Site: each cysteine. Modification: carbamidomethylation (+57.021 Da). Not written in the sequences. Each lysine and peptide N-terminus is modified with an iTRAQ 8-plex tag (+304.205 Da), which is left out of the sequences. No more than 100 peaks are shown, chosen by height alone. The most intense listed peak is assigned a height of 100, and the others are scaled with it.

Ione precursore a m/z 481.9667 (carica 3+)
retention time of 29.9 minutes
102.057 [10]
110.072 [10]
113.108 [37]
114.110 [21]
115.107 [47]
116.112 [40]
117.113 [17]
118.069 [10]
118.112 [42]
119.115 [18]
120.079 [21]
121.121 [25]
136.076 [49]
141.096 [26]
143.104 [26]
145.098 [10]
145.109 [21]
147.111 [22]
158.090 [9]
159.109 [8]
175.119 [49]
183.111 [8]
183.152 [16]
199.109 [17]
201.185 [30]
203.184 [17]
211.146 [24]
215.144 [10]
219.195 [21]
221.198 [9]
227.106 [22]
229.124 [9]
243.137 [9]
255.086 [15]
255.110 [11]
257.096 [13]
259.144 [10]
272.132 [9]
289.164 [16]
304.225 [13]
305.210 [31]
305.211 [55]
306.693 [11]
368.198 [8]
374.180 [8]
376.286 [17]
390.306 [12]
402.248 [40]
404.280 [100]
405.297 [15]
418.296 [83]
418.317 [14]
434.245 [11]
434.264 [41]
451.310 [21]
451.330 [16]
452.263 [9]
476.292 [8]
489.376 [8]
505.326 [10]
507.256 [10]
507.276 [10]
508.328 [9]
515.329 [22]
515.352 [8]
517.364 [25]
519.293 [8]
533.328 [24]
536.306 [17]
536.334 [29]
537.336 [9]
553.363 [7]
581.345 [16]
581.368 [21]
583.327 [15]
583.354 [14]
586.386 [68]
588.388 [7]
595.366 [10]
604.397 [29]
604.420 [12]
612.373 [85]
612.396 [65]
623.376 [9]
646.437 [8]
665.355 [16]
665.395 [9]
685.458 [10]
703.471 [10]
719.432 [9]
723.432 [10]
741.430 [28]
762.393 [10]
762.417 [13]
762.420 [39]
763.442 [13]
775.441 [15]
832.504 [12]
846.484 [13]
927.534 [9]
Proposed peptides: {"VISVEPLLNR": 0.99}
Elemental formula: C58[13C]7H114N17[15N]O18
Monoisotopic mass: 1442.8764 Da
Intensity explained: 43%
Bond coverage: 9 of 9
Protein: rRNA biogenesis protein RRP5 (Ahy_A02g004987, A0A445E5L4)
Location: 1502-1511
Order not fixed by the main ion series: none
Fragment assignments: y1 = 175.119 | y2 = 289.164 | y3 = 402.248 | y4 = 515.329 | y5 = 612.373 | y5++ = 306.693 | y6 = 741.430 | y8 = 927.534 | b1 = 404.280 | b2 = 517.364 | b3 = 604.397 | b4 = 703.471 | b5 = 832.504 | y1-NH3 = 158.090 | y2-NH3 = 272.132 | y5-NH3 = 595.366 | b3-H2O = 586.386 | b4-H2O = 685.458 | a1 = 376.286 | a2 = 489.376 | p-NH3+++ = 476.292 | immonium E = 102.057 | tag ion = 305.211 | reporter ion = 113.108 | reporter ion = 114.110 | reporter ion = 115.107 | reporter ion = 116.112 | reporter ion = 117.113 | reporter ion = 118.112 | reporter ion = 119.115 | reporter ion = 121.121

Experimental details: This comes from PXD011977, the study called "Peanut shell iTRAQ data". The origin of the sample is Arachis hypogaea. The peptides come from proteins digested with trypsin. The peptides were measured on TripleTOF 5600.